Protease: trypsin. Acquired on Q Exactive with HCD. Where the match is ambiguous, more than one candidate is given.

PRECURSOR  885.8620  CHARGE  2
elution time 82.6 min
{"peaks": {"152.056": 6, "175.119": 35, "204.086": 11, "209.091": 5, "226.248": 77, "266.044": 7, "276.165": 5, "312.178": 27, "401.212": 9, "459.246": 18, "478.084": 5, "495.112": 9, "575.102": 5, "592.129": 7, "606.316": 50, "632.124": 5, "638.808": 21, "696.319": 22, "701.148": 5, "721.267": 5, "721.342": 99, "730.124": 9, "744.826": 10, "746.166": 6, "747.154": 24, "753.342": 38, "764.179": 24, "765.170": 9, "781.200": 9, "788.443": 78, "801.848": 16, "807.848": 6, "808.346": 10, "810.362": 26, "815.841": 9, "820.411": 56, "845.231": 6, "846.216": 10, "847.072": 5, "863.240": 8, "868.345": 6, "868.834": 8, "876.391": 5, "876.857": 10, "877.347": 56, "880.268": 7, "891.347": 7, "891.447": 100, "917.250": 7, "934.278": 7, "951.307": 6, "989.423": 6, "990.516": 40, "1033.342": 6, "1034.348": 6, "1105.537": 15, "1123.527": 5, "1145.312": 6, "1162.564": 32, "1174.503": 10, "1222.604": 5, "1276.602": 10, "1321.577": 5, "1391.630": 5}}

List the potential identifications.
C(+47.98)NNDNGDVAVDFFHR - 90%

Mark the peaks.
y1 at 175.119; b2 at 266.044; y2 at 312.178; y3 at 459.246; b4-NH3 at 478.084; b4 at 495.112; b5-NH3 at 592.129; y4 at 606.316; y11^2+ at 638.808; y12^2+ at 696.319; y5 at 721.342; y13-NH3^2+ at 744.826; y13^2+ at 753.342; b7-NH3 at 764.179; b7 at 781.200; y14-NH3^2+ at 801.848; y14^2+ at 810.362; y6 at 820.411; b8-NH3 at 863.240; prec-H2O^2+ at 876.857; prec-NH3^2+ at 877.347; b8 at 880.268; y7 at 891.447; b9-NH3 at 934.278; b9 at 951.307; y8 at 990.516; b10-NH3 at 1033.342; b10-NH3 isotope at 1034.348; y9 at 1105.537; y10 at 1162.564; y11 at 1276.602; y12 at 1391.630